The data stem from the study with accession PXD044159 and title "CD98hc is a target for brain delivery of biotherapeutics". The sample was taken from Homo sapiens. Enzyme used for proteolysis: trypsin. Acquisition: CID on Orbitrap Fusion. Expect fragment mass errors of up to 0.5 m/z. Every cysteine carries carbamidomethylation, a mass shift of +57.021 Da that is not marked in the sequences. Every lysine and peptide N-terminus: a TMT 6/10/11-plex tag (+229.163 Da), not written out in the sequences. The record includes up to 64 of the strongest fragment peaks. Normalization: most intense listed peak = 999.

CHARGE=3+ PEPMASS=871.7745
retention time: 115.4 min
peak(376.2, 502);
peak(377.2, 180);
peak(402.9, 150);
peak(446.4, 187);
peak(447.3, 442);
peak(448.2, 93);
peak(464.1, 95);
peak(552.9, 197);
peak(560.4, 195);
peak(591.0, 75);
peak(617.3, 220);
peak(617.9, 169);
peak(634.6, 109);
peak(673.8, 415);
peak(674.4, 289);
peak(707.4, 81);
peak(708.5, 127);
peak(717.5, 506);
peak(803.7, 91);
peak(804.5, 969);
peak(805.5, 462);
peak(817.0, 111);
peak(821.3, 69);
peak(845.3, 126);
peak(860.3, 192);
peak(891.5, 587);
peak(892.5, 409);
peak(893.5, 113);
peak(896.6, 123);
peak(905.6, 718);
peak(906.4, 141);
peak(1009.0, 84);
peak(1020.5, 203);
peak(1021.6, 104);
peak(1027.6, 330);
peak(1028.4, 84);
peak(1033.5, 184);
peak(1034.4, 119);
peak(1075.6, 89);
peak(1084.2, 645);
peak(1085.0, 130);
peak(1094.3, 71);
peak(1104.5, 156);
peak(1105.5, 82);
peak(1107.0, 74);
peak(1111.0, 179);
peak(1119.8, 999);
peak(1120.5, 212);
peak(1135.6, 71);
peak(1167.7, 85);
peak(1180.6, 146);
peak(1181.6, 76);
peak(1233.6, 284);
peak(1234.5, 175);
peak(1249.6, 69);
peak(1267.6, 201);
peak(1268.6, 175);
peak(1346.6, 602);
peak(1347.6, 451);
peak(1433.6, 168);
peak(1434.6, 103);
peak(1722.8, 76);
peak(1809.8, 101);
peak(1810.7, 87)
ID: ATGEESTQAEISCESPFLAK, 99%
Modified residues: only the fixed ones | Calculated mass: 2612.3045 Da | Share of listed intensity explained: 84% | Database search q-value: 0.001 | Protein match: Microtubule-associated protein 2 (MAP2, P11137) | Position in protein: 774-793 | Order not fixed by the main ion series: A1-T2, G3-Q8
Peak identities: 376.2 y1, 377.2 y1 M+1, 402.9 y5^2 or b6^2, 446.4 y6^2, 447.3 y2, 448.2 y2 M+1, 552.9 b9^2, 560.4 y3, 591.0 y8^2, 617.3 b10^2, 634.6 y9^2, 673.8 b11^2, 707.4 y4, 708.5 b12-H2O^2, 717.5 b12^2, 804.5 y5, 805.5 y5 M+1, 891.5 y6, 892.5 y6 M+1, 896.6 y14-H2O^2 or b15-H2O^2, 905.6 y14^2 or b15^2, 1020.5 y7, 1021.6 y7 M+1, 1027.6 b17^2, 1033.5 b8, 1034.4 b8 M+1, 1084.2 b18^2, 1104.5 b9, 1105.5 b9 M+1, 1107.0 y18^2, 1119.8 b19^2, 1180.6 y8, 1181.6 y8 M+1, 1233.6 b10, 1234.5 b10 M+1, 1249.6 y9-H2O, 1267.6 y9, 1268.6 y9 M+1, 1346.6 b11, 1347.6 b11 M+1, 1433.6 b12, 1434.6 b12 M+1, 1722.8 b14, 1809.8 b15, 1810.7 b15 M+1